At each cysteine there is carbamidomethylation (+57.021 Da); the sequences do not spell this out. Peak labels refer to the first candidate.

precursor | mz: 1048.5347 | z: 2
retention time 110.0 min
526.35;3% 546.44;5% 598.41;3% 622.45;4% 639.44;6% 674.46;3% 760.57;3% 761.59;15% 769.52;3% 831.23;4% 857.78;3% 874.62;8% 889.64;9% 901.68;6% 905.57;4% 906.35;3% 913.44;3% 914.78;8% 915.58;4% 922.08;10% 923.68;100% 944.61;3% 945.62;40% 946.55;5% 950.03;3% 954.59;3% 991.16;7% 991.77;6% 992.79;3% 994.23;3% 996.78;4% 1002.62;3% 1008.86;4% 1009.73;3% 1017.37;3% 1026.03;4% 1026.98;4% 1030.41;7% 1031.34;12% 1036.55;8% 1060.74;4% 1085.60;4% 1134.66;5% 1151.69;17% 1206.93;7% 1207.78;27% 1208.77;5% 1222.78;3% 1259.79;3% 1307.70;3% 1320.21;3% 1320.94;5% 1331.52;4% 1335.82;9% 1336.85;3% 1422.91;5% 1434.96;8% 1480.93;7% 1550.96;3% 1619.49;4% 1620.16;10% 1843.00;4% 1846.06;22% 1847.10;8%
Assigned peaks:
mz,ion
923.68,y16++
945.62,y8
1207.78,y10
1846.06,y16
1151.69,b10
761.59,y6
1620.16,y14
922.08,b16++
1335.82,b12
889.64,b8
1036.55,b9
1434.96,y12
874.62,y7
1847.10,y16 M+1
991.77,y17++
1422.91,b13
1134.66,b10-NH3
1320.94,y11
546.44,y4
1208.77,y10 M+1
946.55,y8 M+1
1060.74,y9
1843.00,b16
1550.96,b14
1222.78,b11
674.46,y5
1336.85,b12 M+1
Sequences that fit:
1) NK[Label:13C(6)15N(2)]PEGQNIFDALSQYEVK[Label:13C(6)15N(2)]: 99%
Molecular formula: C80[13C]12H142N20[15N]4O31 | Calculated monoisotopic mass: 2095.0557 Da | Precursor mass error: -0.4 ppm | Explained intensity: 69% | Bond coverage: 13 of 17 | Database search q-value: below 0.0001 | Protein match: MutT/nudix family protein (NWMN_1571, A0A0H3KGZ4) | Protein positions: 31-48 | Species: Staphylococcus aureus

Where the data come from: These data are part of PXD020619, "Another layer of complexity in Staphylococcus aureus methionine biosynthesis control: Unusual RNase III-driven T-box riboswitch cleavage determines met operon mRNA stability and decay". Sample organism: Staphylococcus aureus subsp. aureus str. Newman. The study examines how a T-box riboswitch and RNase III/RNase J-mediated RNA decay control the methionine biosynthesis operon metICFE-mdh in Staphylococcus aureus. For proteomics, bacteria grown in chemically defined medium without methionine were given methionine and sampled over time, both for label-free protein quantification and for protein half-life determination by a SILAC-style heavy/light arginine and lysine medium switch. The sample was digested using trypsin. For these spectra the fragmentation method was CID. Fragment masses are of low resolution, good to about 0.5 m/z.